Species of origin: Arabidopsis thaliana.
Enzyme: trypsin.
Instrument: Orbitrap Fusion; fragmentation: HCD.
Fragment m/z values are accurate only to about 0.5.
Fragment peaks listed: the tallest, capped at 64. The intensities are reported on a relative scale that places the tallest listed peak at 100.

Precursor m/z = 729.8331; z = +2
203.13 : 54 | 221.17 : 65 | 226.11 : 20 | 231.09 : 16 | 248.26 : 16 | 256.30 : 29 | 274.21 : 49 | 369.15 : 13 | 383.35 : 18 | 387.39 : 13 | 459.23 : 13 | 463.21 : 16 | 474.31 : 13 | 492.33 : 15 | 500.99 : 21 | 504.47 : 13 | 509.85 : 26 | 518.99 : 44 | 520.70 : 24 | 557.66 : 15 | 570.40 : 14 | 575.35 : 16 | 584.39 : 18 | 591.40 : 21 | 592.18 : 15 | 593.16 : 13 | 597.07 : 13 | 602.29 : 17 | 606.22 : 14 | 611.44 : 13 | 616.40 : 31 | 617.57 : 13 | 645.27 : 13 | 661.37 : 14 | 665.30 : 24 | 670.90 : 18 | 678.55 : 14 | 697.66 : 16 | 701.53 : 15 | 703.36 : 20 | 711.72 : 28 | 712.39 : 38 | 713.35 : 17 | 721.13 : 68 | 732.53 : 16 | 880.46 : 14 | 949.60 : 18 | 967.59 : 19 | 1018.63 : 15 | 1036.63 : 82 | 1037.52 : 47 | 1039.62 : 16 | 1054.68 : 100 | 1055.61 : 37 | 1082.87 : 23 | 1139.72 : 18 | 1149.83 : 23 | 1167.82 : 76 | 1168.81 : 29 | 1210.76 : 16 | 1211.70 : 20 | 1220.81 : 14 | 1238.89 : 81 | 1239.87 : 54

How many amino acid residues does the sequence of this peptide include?
14 residues in total.

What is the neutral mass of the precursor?
Subtract 1.00728 from the m/z and multiply the result by 2: 1457.652 Da.

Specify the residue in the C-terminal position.
That is threonine (T).

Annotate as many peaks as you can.
y2+ 221.17
b2+ 226.11
y4-H2O+ 387.39
y5+ 492.33
b5+ 591.40
b6-NH3+ 661.37
b6+ 678.55
p-H2O++ 721.13
b8+ 880.46
b9-H2O+ 949.60
b9+ 967.59
b10-H2O+ 1036.63
b10-H2O+ 13C 1037.52
b10+ 1054.68
b10+ 13C 1055.61
b11-H2O+ 1149.83
b11+ 1167.82
b11+ 13C 1168.81
b12-H2O+ 1220.81
b12+ 1238.89
b12+ 13C 1239.87

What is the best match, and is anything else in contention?
KPSYDSDSSSLATT
Probability: 99%

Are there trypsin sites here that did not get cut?
No, none.

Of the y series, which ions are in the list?
y2 and y5.

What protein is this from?
1,4-alpha-glucan-branching enzyme 2-1, chloroplastic/amyloplastic (SBE2.1, O23647), residues 54 to 67; it is shared, with other genes numbering 2.